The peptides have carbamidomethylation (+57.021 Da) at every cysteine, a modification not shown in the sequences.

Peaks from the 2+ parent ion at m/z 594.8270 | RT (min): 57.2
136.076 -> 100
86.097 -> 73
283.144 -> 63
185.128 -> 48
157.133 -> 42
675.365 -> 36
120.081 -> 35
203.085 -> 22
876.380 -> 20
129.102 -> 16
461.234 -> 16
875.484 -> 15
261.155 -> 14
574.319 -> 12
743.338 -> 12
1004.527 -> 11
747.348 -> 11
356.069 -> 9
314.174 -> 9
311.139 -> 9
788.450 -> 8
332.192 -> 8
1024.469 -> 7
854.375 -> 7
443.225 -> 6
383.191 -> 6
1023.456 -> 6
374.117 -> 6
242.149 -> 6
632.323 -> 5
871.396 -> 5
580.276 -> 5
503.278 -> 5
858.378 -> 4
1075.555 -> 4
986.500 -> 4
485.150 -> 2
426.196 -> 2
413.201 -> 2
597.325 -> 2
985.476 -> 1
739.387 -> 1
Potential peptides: {"LAESITIEQGK": "almost certain"}
Mods: none | Molecular formula: C51H89N13O19 | Calculated mass: 1187.6398 Da | Matched intensity: 46% | Bonds covered: 8 of 10 | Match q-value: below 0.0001 | Residues whose order the peaks leave open: Q9-K11
Interpreted peaks: imm(L/I) at 86.097, y1-H2O+ at 129.102, a2+ at 157.133, b2+ at 185.128, b3+ at 314.174, y3+ at 332.192, b4-H2O+ at 383.191, y4-H2O+ at 443.225, y4+ at 461.234, y5+ at 574.319, b6-H2O+ at 597.325, y6+ at 675.365, y7+ at 788.450, y8+ at 875.484, y9+ at 1004.527, y10+ at 1075.555
Another precursor seems to contribute: YFEDEELNK/2 at m/z 593.77, with y2+ at 261.155, b2+ at 311.139, y4+ at 503.278, y5+ at 632.323, y6+ at 747.348, y8+ at 1023.456

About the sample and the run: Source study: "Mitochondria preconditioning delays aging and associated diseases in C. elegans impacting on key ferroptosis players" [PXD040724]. Organism of origin: Caenorhabditis elegans. Sample details: material: whole worms; extract: tryptic digest of worm lysate. Digestion of the proteins employed trypsin. Instrument used: Q Exactive.